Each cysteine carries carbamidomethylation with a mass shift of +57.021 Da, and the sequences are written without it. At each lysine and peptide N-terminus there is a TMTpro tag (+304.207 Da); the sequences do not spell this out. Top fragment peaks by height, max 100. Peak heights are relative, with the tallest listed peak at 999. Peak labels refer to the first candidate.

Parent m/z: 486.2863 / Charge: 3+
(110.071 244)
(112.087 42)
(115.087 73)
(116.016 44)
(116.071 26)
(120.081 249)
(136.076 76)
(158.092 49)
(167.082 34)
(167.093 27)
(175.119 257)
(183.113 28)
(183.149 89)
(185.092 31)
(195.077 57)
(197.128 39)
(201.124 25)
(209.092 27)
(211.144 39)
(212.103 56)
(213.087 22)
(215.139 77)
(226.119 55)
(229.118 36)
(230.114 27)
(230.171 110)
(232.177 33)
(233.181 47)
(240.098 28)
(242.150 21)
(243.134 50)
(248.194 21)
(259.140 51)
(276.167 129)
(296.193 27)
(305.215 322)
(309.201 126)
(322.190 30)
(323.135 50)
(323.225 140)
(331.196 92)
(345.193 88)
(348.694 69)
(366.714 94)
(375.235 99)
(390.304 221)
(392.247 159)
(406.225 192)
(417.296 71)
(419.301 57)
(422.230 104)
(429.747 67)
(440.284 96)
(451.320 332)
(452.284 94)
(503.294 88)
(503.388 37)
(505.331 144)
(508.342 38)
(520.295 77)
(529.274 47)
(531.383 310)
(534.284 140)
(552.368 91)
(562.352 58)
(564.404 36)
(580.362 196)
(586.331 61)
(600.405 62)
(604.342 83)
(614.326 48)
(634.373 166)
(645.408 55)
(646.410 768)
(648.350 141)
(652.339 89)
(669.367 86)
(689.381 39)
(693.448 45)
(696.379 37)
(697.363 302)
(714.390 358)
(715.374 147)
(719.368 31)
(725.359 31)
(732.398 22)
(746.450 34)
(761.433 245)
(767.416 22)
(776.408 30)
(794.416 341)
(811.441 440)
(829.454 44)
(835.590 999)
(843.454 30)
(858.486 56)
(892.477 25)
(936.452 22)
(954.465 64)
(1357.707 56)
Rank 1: no confident match
Precursor neutral mass: 1455.837 Da

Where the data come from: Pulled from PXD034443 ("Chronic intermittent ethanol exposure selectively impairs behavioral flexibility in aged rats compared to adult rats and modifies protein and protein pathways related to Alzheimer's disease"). Sample source (organism): Rattus norvegicus. Recorded for this sample: material: hippocampus; time: young adult (8 weeks old at start); tmt mix: ethanol gavage and water gavage rats; fraction: 4. Proteins were cut into peptides with trypsin. Note that the instrument was Q Exactive HF.